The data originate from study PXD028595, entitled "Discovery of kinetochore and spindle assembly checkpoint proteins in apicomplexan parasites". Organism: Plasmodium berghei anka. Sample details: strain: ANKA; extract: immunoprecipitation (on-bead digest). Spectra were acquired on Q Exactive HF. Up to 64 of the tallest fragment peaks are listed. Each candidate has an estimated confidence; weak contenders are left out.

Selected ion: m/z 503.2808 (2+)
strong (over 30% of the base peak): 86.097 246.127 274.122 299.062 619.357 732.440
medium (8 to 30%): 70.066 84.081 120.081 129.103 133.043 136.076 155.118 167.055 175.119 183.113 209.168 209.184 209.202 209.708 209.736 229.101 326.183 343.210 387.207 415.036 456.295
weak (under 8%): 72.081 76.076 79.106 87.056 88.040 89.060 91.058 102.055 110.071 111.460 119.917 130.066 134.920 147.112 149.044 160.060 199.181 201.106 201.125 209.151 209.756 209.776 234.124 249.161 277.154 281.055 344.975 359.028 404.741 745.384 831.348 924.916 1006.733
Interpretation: C[+57.0215]LIYIPAR, 99%
Modified residues: carbamidomethylation on C1
Calculated monoisotopic mass: 1004.5477 Da
Error: -0.7 ppm
Intensity explained: 57%
Bonds covered: 5 of 7
Observed mass: 1004.547 Da
Residues whose order the peaks leave open: C1-L2, P6-A7
Fragment ions:
imm P 70.07
imm L/I 86.10
a1 133.04
imm Y 136.08
y1 175.12
a2 246.13
internal IY-CO 249.16
b2 274.12
internal IY 277.15
y3-NH3 326.18
y3 343.21
b3 387.21
y4 456.30
y5 619.36
y6 732.44